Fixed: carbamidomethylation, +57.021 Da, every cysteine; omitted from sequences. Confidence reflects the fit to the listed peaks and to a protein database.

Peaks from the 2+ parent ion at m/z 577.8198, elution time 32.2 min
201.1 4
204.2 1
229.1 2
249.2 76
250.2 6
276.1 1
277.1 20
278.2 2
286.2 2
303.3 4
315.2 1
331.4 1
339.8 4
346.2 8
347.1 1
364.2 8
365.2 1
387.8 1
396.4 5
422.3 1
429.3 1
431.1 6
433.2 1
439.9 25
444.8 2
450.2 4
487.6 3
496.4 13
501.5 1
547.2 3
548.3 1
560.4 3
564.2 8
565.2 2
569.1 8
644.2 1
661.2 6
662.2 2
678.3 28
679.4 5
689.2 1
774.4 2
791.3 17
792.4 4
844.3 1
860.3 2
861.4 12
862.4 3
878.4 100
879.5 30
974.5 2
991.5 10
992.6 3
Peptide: YLSLNNFKR (confidence 0.99)
Molecular formula: C53H83N15O14
Share of listed intensity explained: 88%
Bond coverage: 7 of 8
Protein: 3-oxo-glucose-6-phosphate:glutamate aminotransferase (ntdA, O07566)
Taxon: Bacillus subtilis
Observed mass: 1153.625 Da
Residues the ladder does not order: K8-R9
What each peak is: 878.4 is y7, 249.2 is a2, 879.5 is y7 iso1, 678.3 is y5, 439.9 is y7²⁺, 277.1 is b2, 791.3 is y6, 496.4 is y8²⁺, 861.4 is y7-NH3, 991.5 is y8, 564.2 is y4, 346.2 is b3-H2O, 364.2 is b3, 661.2 is y5-NH3, 679.4 is y5 iso1, 396.4 is y6²⁺, 339.8 is y5²⁺, 450.2 is y3, 792.4 is y6 iso1, 303.3 is y2, 992.6 is y8 iso1, 862.4 is y7-NH3 iso1, 547.2 is y4-NH3, 774.4 is y6-NH3, 662.2 is y5-NH3 iso1, 565.2 is y4 iso1, 365.2 is b3 iso1, 548.3 is y4-NH3 iso1

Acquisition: Sample origin: Bacillus subtilis subsp. subtilis NCIB 3610 = ATCC 6051 = DSM 10. Recorded for this sample: strain: NCIB 3610; material: pellicle biofilm cells; time: 28 h. The peptides result from digestion with trypsin. Precursors were fragmented using HCD. Fragment m/z values are accurate only to about 0.5.